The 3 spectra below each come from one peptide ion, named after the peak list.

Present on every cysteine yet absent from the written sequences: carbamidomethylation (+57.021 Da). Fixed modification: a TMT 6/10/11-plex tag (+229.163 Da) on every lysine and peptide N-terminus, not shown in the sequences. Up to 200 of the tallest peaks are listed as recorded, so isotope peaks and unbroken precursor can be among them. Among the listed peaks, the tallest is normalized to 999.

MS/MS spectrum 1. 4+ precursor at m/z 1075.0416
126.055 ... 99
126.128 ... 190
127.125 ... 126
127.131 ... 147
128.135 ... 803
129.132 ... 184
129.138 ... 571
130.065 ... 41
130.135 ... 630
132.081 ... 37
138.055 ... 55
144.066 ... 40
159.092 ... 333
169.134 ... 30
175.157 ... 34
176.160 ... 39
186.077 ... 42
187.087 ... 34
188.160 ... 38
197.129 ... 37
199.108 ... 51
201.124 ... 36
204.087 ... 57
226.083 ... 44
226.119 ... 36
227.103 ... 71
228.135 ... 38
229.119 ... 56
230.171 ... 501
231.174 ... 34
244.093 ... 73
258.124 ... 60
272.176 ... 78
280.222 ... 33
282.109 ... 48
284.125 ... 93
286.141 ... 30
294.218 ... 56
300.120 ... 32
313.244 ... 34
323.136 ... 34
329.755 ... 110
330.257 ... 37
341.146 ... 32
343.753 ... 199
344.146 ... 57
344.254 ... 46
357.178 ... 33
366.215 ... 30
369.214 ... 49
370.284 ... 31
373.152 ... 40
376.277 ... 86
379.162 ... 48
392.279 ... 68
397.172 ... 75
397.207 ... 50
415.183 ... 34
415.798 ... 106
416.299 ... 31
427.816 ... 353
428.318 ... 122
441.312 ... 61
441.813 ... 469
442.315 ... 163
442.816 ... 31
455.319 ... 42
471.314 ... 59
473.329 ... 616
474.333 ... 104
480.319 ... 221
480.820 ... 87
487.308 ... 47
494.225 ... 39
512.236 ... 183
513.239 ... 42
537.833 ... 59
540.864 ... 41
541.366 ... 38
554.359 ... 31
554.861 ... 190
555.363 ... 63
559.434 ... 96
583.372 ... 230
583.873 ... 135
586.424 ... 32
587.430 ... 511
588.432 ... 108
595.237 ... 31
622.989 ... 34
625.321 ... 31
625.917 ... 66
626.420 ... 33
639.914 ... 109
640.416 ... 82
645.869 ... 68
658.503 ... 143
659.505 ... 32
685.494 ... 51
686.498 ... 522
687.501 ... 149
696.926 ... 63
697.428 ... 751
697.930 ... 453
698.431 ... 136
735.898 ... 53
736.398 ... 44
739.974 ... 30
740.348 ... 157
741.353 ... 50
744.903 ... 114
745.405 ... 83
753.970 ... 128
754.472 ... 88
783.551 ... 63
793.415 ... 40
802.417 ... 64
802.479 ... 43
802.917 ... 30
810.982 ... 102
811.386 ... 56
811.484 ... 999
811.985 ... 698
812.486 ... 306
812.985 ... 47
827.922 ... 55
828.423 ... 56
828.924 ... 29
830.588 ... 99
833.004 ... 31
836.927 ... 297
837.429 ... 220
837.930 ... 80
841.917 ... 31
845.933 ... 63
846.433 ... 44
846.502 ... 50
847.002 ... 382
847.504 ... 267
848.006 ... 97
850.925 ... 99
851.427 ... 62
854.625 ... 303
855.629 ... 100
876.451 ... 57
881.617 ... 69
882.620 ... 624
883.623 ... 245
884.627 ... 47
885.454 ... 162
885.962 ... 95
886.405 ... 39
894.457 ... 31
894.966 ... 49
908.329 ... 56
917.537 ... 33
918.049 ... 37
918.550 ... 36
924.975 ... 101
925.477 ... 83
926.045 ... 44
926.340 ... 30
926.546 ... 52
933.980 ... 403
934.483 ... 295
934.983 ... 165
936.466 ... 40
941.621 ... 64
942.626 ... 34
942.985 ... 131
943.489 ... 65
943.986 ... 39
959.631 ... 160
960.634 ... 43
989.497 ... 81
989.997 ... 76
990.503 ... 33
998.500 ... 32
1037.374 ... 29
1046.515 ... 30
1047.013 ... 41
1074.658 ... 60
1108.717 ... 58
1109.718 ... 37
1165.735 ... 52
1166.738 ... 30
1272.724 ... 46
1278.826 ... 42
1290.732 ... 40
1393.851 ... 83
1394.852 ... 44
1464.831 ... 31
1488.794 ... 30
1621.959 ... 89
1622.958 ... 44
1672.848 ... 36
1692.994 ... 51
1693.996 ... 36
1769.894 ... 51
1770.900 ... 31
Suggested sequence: KVPVPEGLDLDAWINEPPS(+79.97)DS(+79.97)ESEDEKPK
Reliability: high, 85%
Also possible: KVPVPEGLDLDAWINEPPS(+79.97)DSES(+79.97)EDEKPK, very low, 10%
Same sequence; the site is what is uncertain.
Modified residues: phosphorylation on S19 and phosphorylation on S21
Monoisotopic mass: 4296.1303 Da
Precursor error: +1.6 ppm
Share of listed intensity explained: 72%
Assignments under the best match:
- 376.28: y1
- 473.33: y2
- 830.59: y3
- 415.80: y3++
- 959.63: y4
- 480.32: y4++
- 537.83: y5++
- 1290.73: y7
- 645.87: y7++
- 587.43: b1
- 294.22: b1++
- 686.50: b2
- 343.75: b2++
- 783.55: b3
- 392.28: b3++
- 882.62: b4
- 441.81: b4++
- 1108.72: b6
- 554.86: b6++
- 1165.74: b7
- 583.37: b7++
- 1278.83: b8
- 639.91: b8++
- 1393.85: b9
- 697.43: b9++
- 753.97: b10++
- 1621.96: b11
- 811.48: b11++
- 1692.99: b12
- 847.00: b12++
- 455.32: y2-H2O
- 941.62: y4-H2O
- 471.31: y4-H2O++
- 1272.72: y7-H2O
- 1488.79: y9-H3PO4
- 744.90: y9-H3PO4++
- 802.42: y10-H3PO4++
- 802.48: b11-H2O++
- 559.43: a1
- 658.50: a2
- 854.63: a4
- 169.13: internal VP-CO
- 197.13: internal VP
- 199.11: internal PE-CO
- 201.12: internal LD-CO
- 226.08: internal NE-H2O
- 227.10: internal PE
- 228.14: internal IN
- 229.12: internal LD
- 244.09: internal NE
- 258.12: internal AW
- 284.13: internal PEG
- 286.14: internal GLD
- 323.14: internal NEP-H2O
- 341.15: internal NEP
- 344.15: internal DLD
- 357.18: internal INE
- 373.15: internal DAW
- 397.21: internal PEGL
- 415.18: internal EGLD
- 487.31: internal EK
- 512.24: internal PEGLD
- 625.32: internal PEGLDL
- 159.09: Imm-W
- 230.17: intact tag
- 126.13: reporter ion
- 127.13: reporter ion
- 127.13: reporter ion
- 128.14: reporter ion
- 129.13: reporter ion
- 129.14: reporter ion
- 130.14: reporter ion
- 231.17: intact tag iso1
- 344.25: b2++ iso1
- 416.30: y3++ iso1
- 442.32: b4++ iso1
- 442.82: b4++ iso2
- 474.33: y2 iso1
- 480.82: y4++ iso1
- 513.24: internal PEGLD iso1
- 555.36: b6++ iso1
- 583.87: b7++ iso1
- 588.43: b1 iso1
- 640.42: b8++ iso1
- 659.51: a2 iso1
- 687.50: b2 iso1
- 697.93: b9++ iso1
- 698.43: b9++ iso2
- 745.41: y9-H3PO4++ iso1
- 754.47: b10++ iso1
- 802.92: y10-H3PO4++ iso1
- 811.99: b11++ iso1
- 812.49: b11++ iso2
- 812.99: b11++ iso3
- 847.50: b12++ iso1
- 848.01: b12++ iso2
- 855.63: a4 iso1
- 883.62: b4 iso1
- 884.63: b4 iso2
- 942.63: y4-H2O iso1
- 960.63: y4 iso1
- 1109.72: b6 iso1
- 1166.74: b7 iso1
- 1394.85: b9 iso1
- 1622.96: b11 iso1
- 1694.00: b12 iso1

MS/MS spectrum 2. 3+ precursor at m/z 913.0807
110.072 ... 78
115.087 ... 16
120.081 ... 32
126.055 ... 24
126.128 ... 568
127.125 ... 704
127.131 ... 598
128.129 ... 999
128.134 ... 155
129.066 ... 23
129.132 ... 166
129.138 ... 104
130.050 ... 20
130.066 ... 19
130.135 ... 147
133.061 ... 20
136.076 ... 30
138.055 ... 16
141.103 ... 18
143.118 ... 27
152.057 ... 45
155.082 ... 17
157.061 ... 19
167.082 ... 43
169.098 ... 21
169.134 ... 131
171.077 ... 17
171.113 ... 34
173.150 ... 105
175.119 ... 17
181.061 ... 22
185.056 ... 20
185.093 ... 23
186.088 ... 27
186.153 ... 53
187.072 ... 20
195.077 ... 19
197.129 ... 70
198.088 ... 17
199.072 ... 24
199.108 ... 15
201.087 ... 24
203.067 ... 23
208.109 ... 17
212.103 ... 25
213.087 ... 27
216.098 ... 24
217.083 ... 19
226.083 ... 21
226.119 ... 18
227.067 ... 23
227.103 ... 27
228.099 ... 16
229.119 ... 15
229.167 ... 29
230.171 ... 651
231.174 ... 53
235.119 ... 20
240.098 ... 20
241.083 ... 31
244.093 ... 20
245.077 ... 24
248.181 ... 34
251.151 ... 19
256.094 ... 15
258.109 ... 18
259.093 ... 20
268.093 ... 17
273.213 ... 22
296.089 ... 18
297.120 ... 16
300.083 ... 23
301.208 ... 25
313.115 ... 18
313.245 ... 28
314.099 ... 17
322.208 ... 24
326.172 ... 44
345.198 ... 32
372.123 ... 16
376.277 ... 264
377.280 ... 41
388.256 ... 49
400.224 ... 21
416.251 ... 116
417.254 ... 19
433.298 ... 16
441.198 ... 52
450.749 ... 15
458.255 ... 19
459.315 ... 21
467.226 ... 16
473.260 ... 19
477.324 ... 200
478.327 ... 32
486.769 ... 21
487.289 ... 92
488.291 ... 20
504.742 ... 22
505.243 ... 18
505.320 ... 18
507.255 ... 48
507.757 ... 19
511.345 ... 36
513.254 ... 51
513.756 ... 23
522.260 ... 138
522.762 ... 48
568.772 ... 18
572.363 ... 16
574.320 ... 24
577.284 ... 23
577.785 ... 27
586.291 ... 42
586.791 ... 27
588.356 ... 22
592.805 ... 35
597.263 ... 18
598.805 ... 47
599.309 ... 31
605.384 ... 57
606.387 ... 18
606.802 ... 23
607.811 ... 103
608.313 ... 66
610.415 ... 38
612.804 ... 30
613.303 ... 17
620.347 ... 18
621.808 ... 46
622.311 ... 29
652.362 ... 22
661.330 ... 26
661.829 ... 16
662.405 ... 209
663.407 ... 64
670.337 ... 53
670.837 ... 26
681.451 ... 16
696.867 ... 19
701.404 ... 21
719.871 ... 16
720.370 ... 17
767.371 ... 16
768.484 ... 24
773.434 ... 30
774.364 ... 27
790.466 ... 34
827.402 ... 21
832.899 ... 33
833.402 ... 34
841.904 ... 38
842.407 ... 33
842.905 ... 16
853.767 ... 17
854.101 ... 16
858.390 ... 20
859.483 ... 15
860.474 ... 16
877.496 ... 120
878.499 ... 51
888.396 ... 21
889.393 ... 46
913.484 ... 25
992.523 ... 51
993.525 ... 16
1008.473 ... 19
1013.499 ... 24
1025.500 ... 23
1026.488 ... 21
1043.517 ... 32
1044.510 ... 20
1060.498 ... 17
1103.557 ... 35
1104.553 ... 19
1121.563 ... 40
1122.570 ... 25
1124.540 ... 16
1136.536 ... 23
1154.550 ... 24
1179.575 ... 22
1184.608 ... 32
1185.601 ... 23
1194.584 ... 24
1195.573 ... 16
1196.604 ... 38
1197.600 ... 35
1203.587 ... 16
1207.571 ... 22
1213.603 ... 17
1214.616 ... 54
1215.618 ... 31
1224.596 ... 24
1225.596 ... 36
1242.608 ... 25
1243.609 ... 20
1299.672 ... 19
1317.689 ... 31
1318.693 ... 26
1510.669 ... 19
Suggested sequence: WASS(+79.97)REDAGAPVEDS(+79.97)QGQTK
Reliability: high, 85%
Also possible: WAS(+79.97)SREDAGAPVEDS(+79.97)QGQTK, very low, 10%
Same sequence; the site is what is uncertain.
Modified residues: phosphorylation on S4 and phosphorylation on S15
Monoisotopic mass: 2736.2199 Da
Precursor error: +0.1 ppm
Share of listed intensity explained: 61%
Assignments under the best match:
- 376.28: y1
- 477.32: y2
- 605.38: y3
- 662.41: y4
- 790.47: y5
- 416.25: b1
- 487.29: b2
- 574.32: b3
- 459.32: y2-H2O
- 588.36: y3-NH3
- 773.43: y5-NH3
- 859.48: y6-H3PO4
- 1103.56: y8-H3PO4
- 1299.67: y10-H3PO4
- 400.22: b5-H3PO4++
- 1043.52: b7-H3PO4
- 522.26: b7-H3PO4++
- 586.29: b9-H3PO4++
- 1242.61: b10-H3PO4
- 621.81: b10-H3PO4++
- 670.34: b11-H3PO4++
- 719.87: b12-H3PO4++
- 841.90: b14-H3PO4++
- 388.26: a1
- 226.12: internal GAP
- 244.09: internal DAG
- 326.17: internal PVE
- 441.20: internal PVED
- 230.17: intact tag
- 126.13: reporter ion
- 127.13: reporter ion
- 127.13: reporter ion
- 128.13: reporter ion
- 128.13: reporter ion
- 129.13: reporter ion
- 129.14: reporter ion
- 130.14: reporter ion
- 231.17: intact tag iso1
- 377.28: y1 iso1
- 417.25: b1 iso1
- 478.33: y2 iso1
- 488.29: b2 iso1
- 522.76: b7-H3PO4++ iso1
- 586.79: b9-H3PO4++ iso1
- 606.39: y3 iso1
- 622.31: b10-H3PO4++ iso1
- 663.41: y4 iso1
- 670.84: b11-H3PO4++ iso1
- 720.37: b12-H3PO4++ iso1
- 842.41: b14-H3PO4++ iso1
- 842.91: b14-H3PO4++ iso2
- 860.47: y6-H3PO4 iso1
- 1044.51: b7-H3PO4 iso1
- 1104.55: y8-H3PO4 iso1
- 1243.61: b10-H3PO4 iso1

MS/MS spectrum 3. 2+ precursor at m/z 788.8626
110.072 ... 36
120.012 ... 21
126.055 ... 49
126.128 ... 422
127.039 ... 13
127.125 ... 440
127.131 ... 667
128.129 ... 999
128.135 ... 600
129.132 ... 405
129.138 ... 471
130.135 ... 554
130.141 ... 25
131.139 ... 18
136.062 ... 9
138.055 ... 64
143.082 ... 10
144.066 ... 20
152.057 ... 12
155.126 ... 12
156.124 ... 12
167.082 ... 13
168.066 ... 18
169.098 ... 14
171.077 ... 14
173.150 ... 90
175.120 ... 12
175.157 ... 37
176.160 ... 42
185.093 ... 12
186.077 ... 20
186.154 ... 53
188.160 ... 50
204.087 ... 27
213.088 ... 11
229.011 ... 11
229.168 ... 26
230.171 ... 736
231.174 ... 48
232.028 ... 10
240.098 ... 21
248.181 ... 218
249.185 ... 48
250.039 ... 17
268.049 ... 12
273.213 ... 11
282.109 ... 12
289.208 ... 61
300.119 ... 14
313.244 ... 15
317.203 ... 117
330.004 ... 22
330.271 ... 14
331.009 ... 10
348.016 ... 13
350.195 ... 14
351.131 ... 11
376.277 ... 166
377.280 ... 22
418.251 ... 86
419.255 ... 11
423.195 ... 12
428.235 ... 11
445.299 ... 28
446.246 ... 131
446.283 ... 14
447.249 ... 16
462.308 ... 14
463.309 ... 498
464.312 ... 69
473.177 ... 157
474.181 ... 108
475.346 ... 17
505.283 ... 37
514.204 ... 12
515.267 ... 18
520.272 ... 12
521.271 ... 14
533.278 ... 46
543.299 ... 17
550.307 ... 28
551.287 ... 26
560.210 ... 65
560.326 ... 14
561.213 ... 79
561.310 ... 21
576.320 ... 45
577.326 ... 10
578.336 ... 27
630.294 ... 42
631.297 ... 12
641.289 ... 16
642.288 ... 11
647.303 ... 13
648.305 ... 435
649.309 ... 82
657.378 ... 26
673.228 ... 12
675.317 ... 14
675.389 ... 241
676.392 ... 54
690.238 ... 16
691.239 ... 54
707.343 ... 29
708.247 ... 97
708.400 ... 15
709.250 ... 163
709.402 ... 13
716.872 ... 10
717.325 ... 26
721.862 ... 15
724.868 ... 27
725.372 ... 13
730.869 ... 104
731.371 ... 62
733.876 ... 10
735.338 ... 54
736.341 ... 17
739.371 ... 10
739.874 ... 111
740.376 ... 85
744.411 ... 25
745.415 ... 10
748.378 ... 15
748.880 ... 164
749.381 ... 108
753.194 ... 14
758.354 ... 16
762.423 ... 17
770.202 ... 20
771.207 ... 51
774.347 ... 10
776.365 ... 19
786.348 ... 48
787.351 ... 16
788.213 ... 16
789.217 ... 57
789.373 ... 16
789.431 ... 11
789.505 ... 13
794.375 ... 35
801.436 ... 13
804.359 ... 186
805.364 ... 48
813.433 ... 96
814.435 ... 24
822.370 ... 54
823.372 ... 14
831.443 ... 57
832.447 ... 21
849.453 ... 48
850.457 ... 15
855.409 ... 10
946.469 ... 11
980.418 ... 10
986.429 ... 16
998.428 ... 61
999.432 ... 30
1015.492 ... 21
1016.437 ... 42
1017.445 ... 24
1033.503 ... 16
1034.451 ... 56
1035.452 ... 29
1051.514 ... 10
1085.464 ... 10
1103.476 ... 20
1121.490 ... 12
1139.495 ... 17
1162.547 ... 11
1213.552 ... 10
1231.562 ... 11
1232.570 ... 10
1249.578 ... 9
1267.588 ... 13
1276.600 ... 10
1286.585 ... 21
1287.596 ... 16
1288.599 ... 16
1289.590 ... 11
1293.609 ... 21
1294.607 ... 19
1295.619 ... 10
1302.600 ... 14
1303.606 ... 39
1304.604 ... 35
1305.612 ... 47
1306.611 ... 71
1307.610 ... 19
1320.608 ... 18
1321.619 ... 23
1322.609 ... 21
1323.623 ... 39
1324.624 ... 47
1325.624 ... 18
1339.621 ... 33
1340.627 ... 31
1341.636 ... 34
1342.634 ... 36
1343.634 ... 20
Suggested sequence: SESDSS(+79.97)PDSK
Reliability: high, 95%
Also possible: SESDS(+79.97)SPDSK, very low, 5%
Same sequence; the site is what is uncertain.
Modified residues: phosphorylation on S6
Monoisotopic mass: 1575.7071 Da
Precursor error: +2.2 ppm
Share of listed intensity explained: 66%
Assignments under the best match:
- 376.28: y1
- 463.31: y2
- 578.34: y3
- 675.39: y4
- 317.20: b1
- 446.25: b2
- 533.28: b3
- 648.31: b4
- 735.34: b5
- 445.30: y2-H2O
- 446.28: y2-NH3
- 560.33: y3-H2O
- 561.31: y3-NH3
- 657.38: y4-H2O
- 744.41: y5-H3PO4
- 831.44: y6-H3PO4
- 946.47: y7-H3PO4
- 1033.50: y8-H3PO4
- 1162.55: y9-H3PO4
- 428.24: b2-H2O
- 515.27: b3-H2O
- 630.29: b4-H2O
- 717.33: b5-H2O
- 804.36: b6-H3PO4
- 1016.44: b8-H3PO4
- 1103.48: b9-H3PO4
- 289.21: a1
- 418.25: a2
- 505.28: a3
- 707.34: a5
- 739.87: prec-H3PO4++
- 185.09: internal PD-CO
- 213.09: internal PD
- 282.11: internal PDS-H2O
- 300.12: internal PDS
- 230.17: intact tag
- 126.13: reporter ion
- 127.13: reporter ion
- 127.13: reporter ion
- 128.13: reporter ion
- 128.14: reporter ion
- 129.13: reporter ion
- 129.14: reporter ion
- 130.14: reporter ion
- 130.14: reporter ion
- 131.14: reporter ion
- 231.17: intact tag iso1
- 377.28: y1 iso1
- 419.26: a2 iso1
- 447.25: b2 iso1
- 464.31: y2 iso1
- 631.30: b4-H2O iso1
- 649.31: b4 iso1
- 676.39: y4 iso1
- 736.34: b5 iso1
- 740.38: prec-H3PO4++ iso1
- 745.42: y5-H3PO4 iso1
- 805.36: b6-H3PO4 iso1
- 832.45: y6-H3PO4 iso1
- 1017.45: b8-H3PO4 iso1

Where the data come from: Source species: Mus musculus. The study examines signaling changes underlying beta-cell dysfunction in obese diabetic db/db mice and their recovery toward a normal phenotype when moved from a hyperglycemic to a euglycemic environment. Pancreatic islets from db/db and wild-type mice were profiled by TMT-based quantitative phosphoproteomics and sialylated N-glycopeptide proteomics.